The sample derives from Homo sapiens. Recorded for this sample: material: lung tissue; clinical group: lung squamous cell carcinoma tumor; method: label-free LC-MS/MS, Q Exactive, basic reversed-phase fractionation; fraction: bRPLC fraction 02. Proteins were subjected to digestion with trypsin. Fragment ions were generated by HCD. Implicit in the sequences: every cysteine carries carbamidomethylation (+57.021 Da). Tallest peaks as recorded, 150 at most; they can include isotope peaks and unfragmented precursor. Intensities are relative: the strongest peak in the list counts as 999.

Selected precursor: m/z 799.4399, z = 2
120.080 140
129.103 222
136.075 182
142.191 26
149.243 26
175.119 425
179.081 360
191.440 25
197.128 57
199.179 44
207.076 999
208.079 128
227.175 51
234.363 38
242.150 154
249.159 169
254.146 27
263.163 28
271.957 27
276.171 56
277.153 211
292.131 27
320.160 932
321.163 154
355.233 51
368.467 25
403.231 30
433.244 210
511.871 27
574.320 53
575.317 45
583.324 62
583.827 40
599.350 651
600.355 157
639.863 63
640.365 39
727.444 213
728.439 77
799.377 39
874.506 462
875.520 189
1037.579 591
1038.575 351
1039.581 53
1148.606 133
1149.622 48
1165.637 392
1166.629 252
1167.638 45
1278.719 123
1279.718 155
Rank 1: [+43.0058]-YLLQYFKPVIDR - high
Molecular formula: C77H116N18O19; Calculated mass: 1596.8664 Da; Precursor error: -0.7 ppm; Explained intensity: 83%; Bond coverage: 9 of 11; Protein: Endoplasmic reticulum aminopeptidase 2 (ERAP2, Q6P179); Location: 725-736; Organism: Homo sapiens; Residues the ladder does not order: P8-V9, I10-D11
Matched peaks:
120.08  immonium F
136.08  immonium Y
175.12  y1
179.08  a1
197.13  int(PV)
199.18  int(LL-CO)
207.08  b1
208.08  b1 M+1
227.18  int(LL)
242.15  int(LQ)
276.17  int(FK)
292.13  int(QY)
320.16  b2
321.16  b2 M+1
355.23  int(LLQ)
403.23  y3
433.24  b3
574.32  y9-H2O++
583.32  y9++
583.83  y9++ M+1
599.35  y5
600.36  y5 M+1
639.86  y10++
640.37  y10++ M+1
727.44  y6
874.51  y7
1037.58  y8
1038.58  y8 M+1
1039.58  y8 M+2
1148.61  y9-NH3
1165.64  y9
1278.72  y10
1279.72  y10 M+1